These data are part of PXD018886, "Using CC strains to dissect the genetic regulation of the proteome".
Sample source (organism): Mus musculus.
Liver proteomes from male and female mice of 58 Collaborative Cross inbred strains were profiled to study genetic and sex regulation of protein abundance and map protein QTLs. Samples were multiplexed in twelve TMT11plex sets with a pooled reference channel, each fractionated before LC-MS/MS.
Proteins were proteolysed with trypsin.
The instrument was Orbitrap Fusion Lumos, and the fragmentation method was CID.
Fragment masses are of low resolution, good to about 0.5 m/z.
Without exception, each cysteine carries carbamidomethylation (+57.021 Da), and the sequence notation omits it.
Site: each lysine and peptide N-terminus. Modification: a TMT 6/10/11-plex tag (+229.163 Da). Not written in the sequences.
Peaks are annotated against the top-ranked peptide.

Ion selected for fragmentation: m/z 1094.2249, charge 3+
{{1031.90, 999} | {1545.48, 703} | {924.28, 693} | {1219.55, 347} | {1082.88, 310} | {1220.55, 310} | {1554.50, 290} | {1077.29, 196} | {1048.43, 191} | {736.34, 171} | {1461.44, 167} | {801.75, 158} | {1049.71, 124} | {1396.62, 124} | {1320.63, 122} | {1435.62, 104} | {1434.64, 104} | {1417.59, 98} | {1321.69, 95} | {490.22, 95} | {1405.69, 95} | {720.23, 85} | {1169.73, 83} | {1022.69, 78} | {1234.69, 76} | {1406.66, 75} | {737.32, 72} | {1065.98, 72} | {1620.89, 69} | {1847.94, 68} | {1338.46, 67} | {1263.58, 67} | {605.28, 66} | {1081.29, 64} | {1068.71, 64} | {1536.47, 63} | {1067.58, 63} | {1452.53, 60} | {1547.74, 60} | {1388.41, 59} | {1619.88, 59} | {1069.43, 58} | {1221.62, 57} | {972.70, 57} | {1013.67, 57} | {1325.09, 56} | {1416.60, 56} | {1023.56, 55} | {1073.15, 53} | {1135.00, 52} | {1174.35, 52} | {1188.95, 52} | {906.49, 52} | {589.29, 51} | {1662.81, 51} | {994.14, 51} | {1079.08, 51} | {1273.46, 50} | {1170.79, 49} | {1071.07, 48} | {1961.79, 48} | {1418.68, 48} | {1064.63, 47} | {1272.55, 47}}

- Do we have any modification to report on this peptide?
  No, nothing to report.

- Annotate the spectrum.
  y4 = 490.22, y5 +V = 589.29, y6 +M = 720.23, y7 +W = 906.49, y10 +PES = 1219.55, y11 +T = 1320.63, y12 +N = 1434.64, y13 +L = 1547.74, y18²⁺ = 1068.71, b3 +FLD = 605.28, b4 +M = 736.34, b7 +PQS = 1048.43, b10 +PLF = 1405.69, b12 +TL = 1619.88, b14²⁺ +NL = 924.28, b16²⁺ +NT = 1031.90, y12-H2O = 1416.60, y12-NH3 = 1417.59, b16-H2O²⁺ = 1022.69, b17-H2O²⁺ = 1071.07, y24²⁺ or b22²⁺ = 1396.62, b4+i = 737.32, y10+i = 1220.55, y11+i = 1321.69, b10+i = 1406.66, y12-NH3+i = 1418.68, y12+i = 1435.62, b12+i = 1620.89

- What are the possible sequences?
  FLDMPQSPLFTLNLNTPESWMVESVR
Match confidence: very high, 99%

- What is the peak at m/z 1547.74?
  Peak m/z 1547.74 -> y13: the last 13 residues (LNTPESWMVESVR), charge 1+.

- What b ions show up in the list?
  b3, b4, b7, b10, b12, b14 and b16.